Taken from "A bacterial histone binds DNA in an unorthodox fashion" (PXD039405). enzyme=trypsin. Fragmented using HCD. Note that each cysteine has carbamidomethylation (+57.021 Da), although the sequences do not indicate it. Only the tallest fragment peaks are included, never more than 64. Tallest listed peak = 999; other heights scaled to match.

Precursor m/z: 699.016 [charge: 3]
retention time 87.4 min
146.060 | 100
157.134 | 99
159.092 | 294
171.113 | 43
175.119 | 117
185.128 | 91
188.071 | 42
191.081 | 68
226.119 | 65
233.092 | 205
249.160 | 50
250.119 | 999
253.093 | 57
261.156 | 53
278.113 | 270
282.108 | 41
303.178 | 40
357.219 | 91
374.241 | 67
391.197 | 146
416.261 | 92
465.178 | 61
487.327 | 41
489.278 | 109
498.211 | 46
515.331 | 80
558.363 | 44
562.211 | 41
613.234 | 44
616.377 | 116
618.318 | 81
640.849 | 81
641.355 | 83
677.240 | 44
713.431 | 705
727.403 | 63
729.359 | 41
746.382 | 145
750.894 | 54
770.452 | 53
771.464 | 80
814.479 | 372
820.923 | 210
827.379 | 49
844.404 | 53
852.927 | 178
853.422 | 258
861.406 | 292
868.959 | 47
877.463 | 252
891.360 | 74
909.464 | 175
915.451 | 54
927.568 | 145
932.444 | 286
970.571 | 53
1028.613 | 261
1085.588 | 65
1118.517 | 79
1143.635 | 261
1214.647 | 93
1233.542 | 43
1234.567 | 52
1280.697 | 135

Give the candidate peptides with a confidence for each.
NYIGM[+15.9949]GYHDTITPTVIQR (firm)

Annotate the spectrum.
171.113 = internal IG; 175.119 = y1; 250.119 = a2; 253.093 = internal HD; 278.113 = b2; 303.178 = y2; 357.219 = y6++; 391.197 = b3; 416.261 = y3; 515.331 = y4; 616.377 = y5; 640.849 = y11++; 641.355 = y11++ iso1; 713.431 = y6; 750.894 = y13++; 814.479 = y7; 820.923 = y15-CH4SO++; 844.404 = y15-NH3++; 852.927 = y15++; 853.422 = y15++ iso1; 877.463 = y16-CH4SO++; 909.464 = y16++; 927.568 = y8; 1028.613 = y9; 1143.635 = y10; 1280.697 = y11